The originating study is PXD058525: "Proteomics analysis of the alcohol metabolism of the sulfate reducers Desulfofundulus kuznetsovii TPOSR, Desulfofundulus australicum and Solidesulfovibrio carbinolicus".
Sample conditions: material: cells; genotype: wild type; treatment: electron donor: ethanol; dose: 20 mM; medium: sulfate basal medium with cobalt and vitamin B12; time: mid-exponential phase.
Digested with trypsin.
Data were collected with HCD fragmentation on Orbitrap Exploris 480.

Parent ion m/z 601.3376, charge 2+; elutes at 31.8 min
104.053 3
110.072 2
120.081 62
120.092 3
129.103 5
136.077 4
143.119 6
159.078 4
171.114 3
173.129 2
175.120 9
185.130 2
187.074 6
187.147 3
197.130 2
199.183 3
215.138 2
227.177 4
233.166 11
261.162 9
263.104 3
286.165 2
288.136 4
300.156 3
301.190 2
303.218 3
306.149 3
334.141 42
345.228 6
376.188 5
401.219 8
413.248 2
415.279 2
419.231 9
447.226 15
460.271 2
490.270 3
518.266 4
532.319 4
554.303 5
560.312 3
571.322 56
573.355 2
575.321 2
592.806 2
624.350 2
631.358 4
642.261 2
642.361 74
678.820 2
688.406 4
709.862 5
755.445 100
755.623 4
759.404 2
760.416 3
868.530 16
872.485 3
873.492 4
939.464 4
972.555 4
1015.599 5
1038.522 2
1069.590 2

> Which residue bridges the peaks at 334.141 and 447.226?
The gap equals 113.085 and corresponds to leucine or isoleucine (L/I), which has a residue mass of 113.084.

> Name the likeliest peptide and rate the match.
ADFILAPEGLR
Confidence: almost certain, 99%
Could also be: none in contention

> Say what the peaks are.
120.081 -> immonium F | 143.119 -> internal-GL-CO | 159.078 -> a2 | 171.114 -> internal-GL | 175.120 -> y1 | 185.130 -> internal-LA | 187.074 -> b2 | 199.183 -> internal-IL-CO | 227.177 -> internal-IL | 233.166 -> internal-FI-CO | 261.162 -> internal-FI | 263.104 -> internal-DF | 286.165 -> y5++ | 300.156 -> internal-EGL | 306.149 -> a3 | 334.141 -> b3 | 345.228 -> y3 | 376.188 -> internal-DFI | 419.231 -> a4 | 447.226 -> b4 | 532.319 -> a5 | 560.312 -> b5 | 571.322 -> y5 | 624.350 -> y6-H2O | 642.361 -> y6 | 755.445 -> y7 | 868.530 -> y8 | 1015.599 -> y9

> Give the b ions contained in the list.
b2, b3, b4 and b5.

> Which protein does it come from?
D-alanine--D-alanine ligase (ddl, A0A4P6HLC5, Solidesulfovibrio carbinolicus), residues 248 to 258.

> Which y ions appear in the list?
y1, y3, y5, y6, y7, y8 and y9.

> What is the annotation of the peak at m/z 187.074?
m/z 187.074 corresponds to b2, i.e. the first 2 residues (AD), charge 1+.